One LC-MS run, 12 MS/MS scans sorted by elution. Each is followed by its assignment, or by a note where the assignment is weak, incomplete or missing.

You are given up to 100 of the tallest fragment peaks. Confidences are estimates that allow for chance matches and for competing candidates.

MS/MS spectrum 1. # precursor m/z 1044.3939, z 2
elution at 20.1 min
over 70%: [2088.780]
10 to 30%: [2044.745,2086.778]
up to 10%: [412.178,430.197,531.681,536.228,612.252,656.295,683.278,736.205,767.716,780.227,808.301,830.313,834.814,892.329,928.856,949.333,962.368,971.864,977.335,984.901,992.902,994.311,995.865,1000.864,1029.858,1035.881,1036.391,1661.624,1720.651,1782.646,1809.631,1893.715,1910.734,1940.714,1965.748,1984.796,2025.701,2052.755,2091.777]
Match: AEGTAPEAPAAESESTTEASE with an iron(III) ion in place of three protons (+52.911 Da) (unlocalised) 40%
Annotated peaks:
b5-H2O 412.178
b5 430.197
y5 536.228
b7 656.295
p-NH3(2+) 1035.881
b18 1782.646
b20 1940.714

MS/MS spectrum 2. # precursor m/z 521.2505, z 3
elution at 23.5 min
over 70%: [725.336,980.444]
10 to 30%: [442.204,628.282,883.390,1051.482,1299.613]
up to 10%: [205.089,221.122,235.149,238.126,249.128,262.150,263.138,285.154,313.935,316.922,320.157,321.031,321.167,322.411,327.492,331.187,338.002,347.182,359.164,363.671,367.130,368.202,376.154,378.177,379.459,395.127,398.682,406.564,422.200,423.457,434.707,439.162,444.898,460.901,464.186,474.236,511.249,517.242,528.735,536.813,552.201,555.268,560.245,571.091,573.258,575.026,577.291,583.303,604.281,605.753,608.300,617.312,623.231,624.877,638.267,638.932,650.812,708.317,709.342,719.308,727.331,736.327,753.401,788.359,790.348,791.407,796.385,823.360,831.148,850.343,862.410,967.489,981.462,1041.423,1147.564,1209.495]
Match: YVTFAPSAPGH(cam)DSR 70%
Annotated peaks:
y2 262.150
b2 263.138
int TFA 320.157
y3-H2O 359.164
y7(2+) 398.682
y8(2+) 442.204
int PGH(cam)D 464.186
b4 511.249
y10-H2O(2+) 517.242
int PSAPGH(cam) 604.281
y5 628.282
b12(2+) 650.812
y6-NH3 708.317
y6 725.336
y7 796.385
y8 883.390
y9 980.444
y10 1051.482
y12 1299.613

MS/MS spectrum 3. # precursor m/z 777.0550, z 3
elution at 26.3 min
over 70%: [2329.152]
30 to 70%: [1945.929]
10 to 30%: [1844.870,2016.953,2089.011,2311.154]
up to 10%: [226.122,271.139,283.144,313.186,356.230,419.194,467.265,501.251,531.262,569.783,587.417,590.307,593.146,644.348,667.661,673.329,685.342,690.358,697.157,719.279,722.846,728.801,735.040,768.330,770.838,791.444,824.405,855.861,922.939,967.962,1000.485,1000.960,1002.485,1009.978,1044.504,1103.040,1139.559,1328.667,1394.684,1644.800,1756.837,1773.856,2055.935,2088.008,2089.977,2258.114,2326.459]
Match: AGLAATAESYKQHN(-nh3)QDLINSSK 15%; AGLAATAESYKQHNQDLIN(-nh3)SSK 15%; AGLAATAESYKQHNQ(-nh3)DLINSSK 5%
The peaks do not settle the modification site.
Annotated peaks (top candidate):
b4 313.186
b6-H2O 467.265
y9(2+) 501.251
y10(2+) 569.783
b8 685.342
y16(2+) 922.939
y18-NH3(2+) 1000.485
y19(2+) 1044.504
b13 1328.667
y12 1394.684
y14 1644.800
y15-NH3 1756.837
y15 1773.856
y16 1844.870
y17 1945.929
y18 2016.953
y19 2088.008
y21 2258.114
p 2329.152

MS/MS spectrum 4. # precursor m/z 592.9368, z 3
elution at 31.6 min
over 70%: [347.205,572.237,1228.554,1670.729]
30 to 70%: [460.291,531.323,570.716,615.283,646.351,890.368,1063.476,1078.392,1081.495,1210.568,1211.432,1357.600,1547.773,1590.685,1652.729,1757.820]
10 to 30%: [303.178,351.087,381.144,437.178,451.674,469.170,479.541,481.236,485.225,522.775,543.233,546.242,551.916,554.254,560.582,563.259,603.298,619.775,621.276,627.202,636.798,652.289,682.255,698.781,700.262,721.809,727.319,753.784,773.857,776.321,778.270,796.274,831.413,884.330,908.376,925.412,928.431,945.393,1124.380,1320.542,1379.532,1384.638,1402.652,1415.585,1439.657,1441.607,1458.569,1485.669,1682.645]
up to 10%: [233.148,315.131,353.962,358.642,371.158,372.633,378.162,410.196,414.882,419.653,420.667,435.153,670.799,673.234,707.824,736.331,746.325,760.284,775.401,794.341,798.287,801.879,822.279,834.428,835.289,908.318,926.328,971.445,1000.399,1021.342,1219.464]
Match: ETTEFTVNGQDALATR, carrying an aluminium ion in place of three protons (+23.958 Da) at an undetermined site 40%
Annotated peaks:
y3 347.205
y4 460.291
y9(2+) 485.225
y5 531.323
y6-H2O 652.289
y14(2+) 773.857

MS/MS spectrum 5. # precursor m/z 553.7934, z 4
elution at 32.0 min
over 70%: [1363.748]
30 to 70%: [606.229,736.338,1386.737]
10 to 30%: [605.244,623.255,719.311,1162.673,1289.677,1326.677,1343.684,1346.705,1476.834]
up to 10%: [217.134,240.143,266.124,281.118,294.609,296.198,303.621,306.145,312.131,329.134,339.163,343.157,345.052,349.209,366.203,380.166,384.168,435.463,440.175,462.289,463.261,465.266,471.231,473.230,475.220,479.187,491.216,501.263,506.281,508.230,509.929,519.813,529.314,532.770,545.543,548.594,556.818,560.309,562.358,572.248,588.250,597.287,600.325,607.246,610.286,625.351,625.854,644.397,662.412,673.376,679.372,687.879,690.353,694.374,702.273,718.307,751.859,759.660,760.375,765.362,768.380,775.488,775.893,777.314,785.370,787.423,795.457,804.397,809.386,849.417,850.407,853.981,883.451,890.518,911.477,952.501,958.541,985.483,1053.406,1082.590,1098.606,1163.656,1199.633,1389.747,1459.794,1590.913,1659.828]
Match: QHNQDLINSSK(cam)DLTVLTTK 70%
Annotated peaks:
b2 266.124
b5-NH3(2+) 303.621
b5(2+) 312.131
y3 349.209
b3 380.166
y4 462.289
b8-H2O(2+) 473.230
b4 508.230
y9-H2O(2+) 529.314
b5-H2O 605.244
b5-NH3 606.229
b5 623.255
y11(2+) 625.351
y6-H2O 644.397
y6 662.412
y12-H2O(2+) 673.376
b6-NH3 719.311
b6 736.338
y7 775.488
b13(2+) 775.893
y14(2+) 795.457
b7 849.417
y8 890.518
y10 1162.673
y12-NH3 1346.705
y12 1363.748
y13-NH3 1459.794
y13 1476.834

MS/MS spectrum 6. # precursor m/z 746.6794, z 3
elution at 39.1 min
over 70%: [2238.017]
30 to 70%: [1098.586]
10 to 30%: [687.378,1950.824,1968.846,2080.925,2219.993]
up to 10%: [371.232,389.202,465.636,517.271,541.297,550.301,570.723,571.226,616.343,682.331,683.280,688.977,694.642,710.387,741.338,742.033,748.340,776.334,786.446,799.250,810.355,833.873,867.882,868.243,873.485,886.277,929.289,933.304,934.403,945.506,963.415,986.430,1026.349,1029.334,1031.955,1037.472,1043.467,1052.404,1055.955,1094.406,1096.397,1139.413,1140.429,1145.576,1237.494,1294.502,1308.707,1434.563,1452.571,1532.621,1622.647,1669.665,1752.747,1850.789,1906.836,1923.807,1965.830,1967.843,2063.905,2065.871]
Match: GVITDSDGM(ox)PLPGASVAVQGGQK with a calcium ion in place of two protons (+37.947 Da); the site is not settled 90%
Annotated peaks:
b4 371.232
y5 517.271
y6 616.343
y7 687.378
y8 786.446
y9 873.485
y19(2+) 934.403
y12 1098.586
b12 1237.494
y14 1308.707
b15-H2O 1434.563
b15 1452.571
y19-NH3 1850.789
b20 1906.836
y20-H2O 1950.824
y20 1968.846
y21-H2O 2063.905
p 2238.017

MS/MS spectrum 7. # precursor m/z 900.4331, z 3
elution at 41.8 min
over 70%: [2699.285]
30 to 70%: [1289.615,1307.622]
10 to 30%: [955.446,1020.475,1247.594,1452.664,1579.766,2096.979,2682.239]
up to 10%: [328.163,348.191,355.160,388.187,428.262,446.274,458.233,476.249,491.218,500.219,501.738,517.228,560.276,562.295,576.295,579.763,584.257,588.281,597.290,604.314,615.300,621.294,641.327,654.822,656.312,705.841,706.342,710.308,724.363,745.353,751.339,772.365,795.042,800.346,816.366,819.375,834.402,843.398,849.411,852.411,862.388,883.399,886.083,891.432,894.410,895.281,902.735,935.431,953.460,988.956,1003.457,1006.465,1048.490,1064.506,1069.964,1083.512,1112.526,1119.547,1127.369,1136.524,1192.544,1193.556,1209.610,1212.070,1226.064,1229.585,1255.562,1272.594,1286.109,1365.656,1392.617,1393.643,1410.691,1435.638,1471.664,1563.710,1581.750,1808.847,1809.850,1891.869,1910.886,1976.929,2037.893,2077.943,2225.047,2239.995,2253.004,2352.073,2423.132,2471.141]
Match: LYAQQWTEVQYPQE(-h2o)TQYDLTGR 70%; LYAQQWTEVQYPQET(-h2o)QYDLTGR 15%
The peaks do not settle the modification site.
Organism: Flavobacterium johnsoniae
Annotated peaks (top candidate):
int AQQ 328.163
b3 348.191
y4-H2O 428.262
y4 446.274
b4-H2O 458.233
b4 476.249
y10-NH3(2+) 588.281
b5 604.314
y6-H2O 706.342
y6 724.363
b6-H2O 772.365
y7-H2O 834.402
y7 852.411
b7 891.432
p-H2O(3+) 894.410
y8 953.460
y16(2+) 955.446
b8-NH3 1003.457
b8 1020.475
y17(2+) 1048.490
y9 1064.506
y18(2+) 1112.526
b9 1119.547
y10 1192.544
y20(2+) 1212.070
b10-H2O 1229.585
b10 1247.594
y11-NH3 1272.594
y11 1289.615
b11-NH3 1393.643
b11 1410.691
y12-NH3 1435.638
y12 1452.664
y13-NH3 1563.710
y15 1808.847
y15 iso1 1809.850
y16-H2O 1891.869
y17-H2O 2077.943
y19 2352.073
y20 2423.132
p 2699.285

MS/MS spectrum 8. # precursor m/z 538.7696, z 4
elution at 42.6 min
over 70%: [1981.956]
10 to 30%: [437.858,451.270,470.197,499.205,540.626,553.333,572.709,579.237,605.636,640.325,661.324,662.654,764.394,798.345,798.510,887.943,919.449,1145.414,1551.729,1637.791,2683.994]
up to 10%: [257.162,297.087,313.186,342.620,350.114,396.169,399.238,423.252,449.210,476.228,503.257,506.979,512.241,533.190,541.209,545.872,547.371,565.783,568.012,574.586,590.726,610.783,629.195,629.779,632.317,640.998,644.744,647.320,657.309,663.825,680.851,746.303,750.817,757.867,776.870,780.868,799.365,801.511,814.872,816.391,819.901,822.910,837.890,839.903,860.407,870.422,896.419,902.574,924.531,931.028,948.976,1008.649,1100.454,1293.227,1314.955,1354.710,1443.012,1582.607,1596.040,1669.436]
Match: no reliable match

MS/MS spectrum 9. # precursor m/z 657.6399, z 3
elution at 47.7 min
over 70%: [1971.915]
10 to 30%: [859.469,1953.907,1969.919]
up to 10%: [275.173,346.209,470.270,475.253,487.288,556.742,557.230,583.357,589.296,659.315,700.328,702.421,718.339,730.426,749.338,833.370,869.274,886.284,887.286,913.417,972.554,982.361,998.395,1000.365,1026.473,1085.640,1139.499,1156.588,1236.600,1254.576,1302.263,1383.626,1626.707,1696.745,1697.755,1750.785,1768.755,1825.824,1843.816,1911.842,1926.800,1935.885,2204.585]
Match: RALELFELIDENEAAGK and an iron(III) ion in place of three protons (+52.911 Da), position not fixed by the fragments 90%
Organism: Flavobacterium johnsoniae
Annotated peaks:
y3 275.173
y4 346.209
b4 470.270
y5 475.253
b5 583.357
y6 589.296
b6 730.426
b7 859.469
y8 886.284
b8 972.554
b9 1085.640
b14 1696.745

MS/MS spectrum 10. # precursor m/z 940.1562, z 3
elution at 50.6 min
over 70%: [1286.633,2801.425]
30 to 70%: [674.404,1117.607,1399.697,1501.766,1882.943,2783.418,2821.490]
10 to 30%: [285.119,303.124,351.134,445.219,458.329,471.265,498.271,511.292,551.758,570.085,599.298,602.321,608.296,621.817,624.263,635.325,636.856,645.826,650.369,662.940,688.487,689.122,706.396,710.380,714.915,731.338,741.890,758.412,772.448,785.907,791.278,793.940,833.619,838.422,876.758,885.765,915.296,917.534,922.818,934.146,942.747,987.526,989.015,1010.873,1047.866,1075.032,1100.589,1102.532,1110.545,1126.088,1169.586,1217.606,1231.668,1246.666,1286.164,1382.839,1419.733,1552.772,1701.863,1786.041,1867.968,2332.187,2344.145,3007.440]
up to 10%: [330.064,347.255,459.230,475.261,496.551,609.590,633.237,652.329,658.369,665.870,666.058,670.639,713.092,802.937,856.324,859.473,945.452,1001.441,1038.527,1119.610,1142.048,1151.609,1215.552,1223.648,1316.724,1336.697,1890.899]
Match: FTVN(-nh3)GGTANVGTIALTSNSNELSEIVVK 25%; FTVNGGTAN(-nh3)VGTIALTSNSNELSEIVVK 10%
The peaks do not settle the modification site.
Annotated peaks (top candidate):
y4 458.329
y6 674.404
y13(2+) 710.380
b8 731.338
y14-NH3(2+) 758.412
p-H2O(3+) 934.146
y19(2+) 987.526
y10-NH3 1100.589
b12 1102.532
y10 1117.607
y11 1231.668
b14 1286.633
b15 1399.697
y13 1419.733
b18 1701.863

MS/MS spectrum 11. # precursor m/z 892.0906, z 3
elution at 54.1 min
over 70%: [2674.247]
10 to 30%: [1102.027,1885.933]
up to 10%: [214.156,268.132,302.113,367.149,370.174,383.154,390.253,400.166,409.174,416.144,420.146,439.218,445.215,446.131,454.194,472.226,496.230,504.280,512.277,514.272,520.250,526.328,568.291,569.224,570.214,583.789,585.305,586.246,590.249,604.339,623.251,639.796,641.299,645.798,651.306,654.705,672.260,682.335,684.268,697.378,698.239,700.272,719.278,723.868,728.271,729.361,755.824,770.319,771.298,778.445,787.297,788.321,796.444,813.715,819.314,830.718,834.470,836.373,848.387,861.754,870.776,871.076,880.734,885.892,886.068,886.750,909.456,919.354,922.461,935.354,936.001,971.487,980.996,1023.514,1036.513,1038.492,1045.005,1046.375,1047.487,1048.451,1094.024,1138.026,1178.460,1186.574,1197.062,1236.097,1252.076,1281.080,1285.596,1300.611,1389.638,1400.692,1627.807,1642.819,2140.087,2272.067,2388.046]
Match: LGDNADMAM(ox)IELVDFNELYN(deam)GGKK 80%; LGDNADM(ox)AMIELVDFNELYN(deam)GGKK 10%
The peaks do not settle the modification site.
Organism: Flavobacterium johnsoniae
Annotated peaks (top candidate):
b3-H2O 268.132
b4-NH3 383.154
b5-NH3 454.194
y5 504.280
b6-NH3 569.224
b6 586.246
b7-NH3 700.272
b8-H2O 770.319
b8-NH3 771.298
b8 788.321
p-H2O(3+) 886.068
y8 909.456
b9 935.354
y9 1023.514
y18(2+) 1045.005
b10 1048.451
y19-NH3(2+) 1094.024
y20(2+) 1138.026
y23(2+) 1281.080
y11 1285.596
b13 1389.638
p 2674.247

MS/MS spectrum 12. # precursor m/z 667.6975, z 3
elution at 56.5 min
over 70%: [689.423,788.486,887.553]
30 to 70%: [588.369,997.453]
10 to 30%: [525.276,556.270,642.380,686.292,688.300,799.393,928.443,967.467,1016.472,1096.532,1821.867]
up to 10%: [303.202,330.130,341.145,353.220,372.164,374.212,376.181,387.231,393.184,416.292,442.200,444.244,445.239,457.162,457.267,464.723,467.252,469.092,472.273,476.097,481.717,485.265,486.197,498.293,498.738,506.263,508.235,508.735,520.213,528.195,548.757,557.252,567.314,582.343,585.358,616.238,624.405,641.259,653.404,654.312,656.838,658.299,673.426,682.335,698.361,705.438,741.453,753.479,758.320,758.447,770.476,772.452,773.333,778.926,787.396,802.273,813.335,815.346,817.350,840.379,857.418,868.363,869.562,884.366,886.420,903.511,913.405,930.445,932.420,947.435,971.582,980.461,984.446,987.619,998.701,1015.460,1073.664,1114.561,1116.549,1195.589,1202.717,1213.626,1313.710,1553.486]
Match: LAGDAQ(deam)ELESVVVTTALGVK 85%
Modified residues: deamidation on Q6; Backbone bonds with an ion: 11 of 19; Organism: Flavobacterium johnsoniae; Residues whose order the peaks leave open: L1-Q6, T15-A16, G18-K20
Annotated peaks:
y3 303.202
int AQ(deam)E 330.130
y4 416.292
b6 557.252
y6 588.369
b7 686.292
y7 689.423
y8-H2O 770.476
y15-NH3(2+) 778.926
y8 788.486
b8 799.393
y9-H2O 869.562
y9 887.553
b9 928.443
b10-H2O 997.453
b10 1015.460
y11 1073.664
b11-H2O 1096.532
b12-H2O 1195.589
y12 1202.717

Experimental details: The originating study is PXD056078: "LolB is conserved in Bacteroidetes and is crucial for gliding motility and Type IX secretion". The sample material stems from Flavobacterium johnsoniae. Proteolysis: trypsin. Measurements were performed with timsTOF Pro as the instrument.